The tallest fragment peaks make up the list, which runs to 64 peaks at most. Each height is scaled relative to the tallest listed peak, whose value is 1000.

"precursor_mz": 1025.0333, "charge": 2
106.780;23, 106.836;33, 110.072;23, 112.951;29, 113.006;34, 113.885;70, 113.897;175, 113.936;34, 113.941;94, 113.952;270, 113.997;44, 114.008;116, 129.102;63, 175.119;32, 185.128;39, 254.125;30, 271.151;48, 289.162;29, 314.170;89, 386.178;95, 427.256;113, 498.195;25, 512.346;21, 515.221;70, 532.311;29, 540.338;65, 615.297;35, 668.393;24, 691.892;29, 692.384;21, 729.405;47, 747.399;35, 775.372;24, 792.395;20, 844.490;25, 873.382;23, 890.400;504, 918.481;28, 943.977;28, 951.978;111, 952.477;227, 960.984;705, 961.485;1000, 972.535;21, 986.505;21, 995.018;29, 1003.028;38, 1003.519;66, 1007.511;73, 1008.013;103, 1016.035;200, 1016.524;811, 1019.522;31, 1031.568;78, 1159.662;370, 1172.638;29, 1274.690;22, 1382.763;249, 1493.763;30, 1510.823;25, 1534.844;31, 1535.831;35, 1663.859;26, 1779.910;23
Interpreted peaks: 918.48 y7, 1031.57 y8 +L, 1159.66 y9 +K, 1274.69 y10 +D, 1534.84 y12 +IF, 271.15 b2 +NR, 386.18 b3 +D, 515.22 b4 +E, 775.37 b6 +IF, 890.40 b7 +D, 792.40 b13++, 951.98 b15++ +YR, 129.10 y1-H2O, 254.13 b2-NH3, 498.20 b4-NH3, 1016.52 precursor-NH3++, 952.48 b15++ M+1
Top hit: NRDEIFDKLFFTGYRK
Probability: 0.99
Close rivals: none found
Molecular formula: C95H141N25O26; Calculated mass: 2048.0480 Da; Precursor error: +2.0 ppm; Explained intensity: 37%; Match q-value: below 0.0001; Protein match: Uncharacterized protein (Amuc_1910, B2UNK8); Protein positions: 231-246; Stretches of unproven order: N1-R2, I5-F6, F10-G13, Y14-R15

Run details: Derived from Akkermansia muciniphila ATCC BAA-835. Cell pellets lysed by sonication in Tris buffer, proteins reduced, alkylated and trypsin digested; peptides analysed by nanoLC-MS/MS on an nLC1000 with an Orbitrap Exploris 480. The protease used was trypsin. Fragmentation by HCD; spectra measured on Orbitrap Exploris 480.